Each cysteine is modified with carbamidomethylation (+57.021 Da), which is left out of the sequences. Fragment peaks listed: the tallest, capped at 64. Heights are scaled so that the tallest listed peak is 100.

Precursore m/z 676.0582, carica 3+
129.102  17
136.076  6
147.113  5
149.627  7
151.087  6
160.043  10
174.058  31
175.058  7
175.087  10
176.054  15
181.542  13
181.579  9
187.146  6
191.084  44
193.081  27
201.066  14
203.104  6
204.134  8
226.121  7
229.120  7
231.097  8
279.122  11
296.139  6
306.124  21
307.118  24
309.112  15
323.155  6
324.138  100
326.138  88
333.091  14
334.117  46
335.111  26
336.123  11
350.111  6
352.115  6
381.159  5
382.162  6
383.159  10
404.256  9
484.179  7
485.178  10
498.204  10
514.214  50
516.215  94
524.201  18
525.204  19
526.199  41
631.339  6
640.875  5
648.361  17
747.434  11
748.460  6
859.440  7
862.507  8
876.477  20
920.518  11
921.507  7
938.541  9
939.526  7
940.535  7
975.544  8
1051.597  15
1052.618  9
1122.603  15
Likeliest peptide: KVPQVSTPTLVEVSR[Deamidated]SLGK
Conf.: long shot
Assignments:
- 129.102: y1-H2O
- 147.113: y1
- 204.134: y2
- 404.256: y4
- 631.339: y6-NH3
- 648.361: y6
- 747.434: y7
- 859.440: y8-NH3
- 876.477: y8
- 920.518: b9-H2O
- 921.507: b9-NH3
- 938.541: b9
- 940.535: b18^2+
- 975.544: y9
- 1051.597: b10

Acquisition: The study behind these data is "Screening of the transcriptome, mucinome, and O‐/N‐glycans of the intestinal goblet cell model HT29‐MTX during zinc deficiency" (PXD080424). Biological source: Homo sapiens. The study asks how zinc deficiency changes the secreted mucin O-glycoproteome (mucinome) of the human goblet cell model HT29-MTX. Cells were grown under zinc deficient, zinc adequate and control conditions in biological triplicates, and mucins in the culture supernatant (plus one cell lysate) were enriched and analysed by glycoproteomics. Digested with trypsin. Spectra from Orbitrap Eclipse, fragmentation method HCD.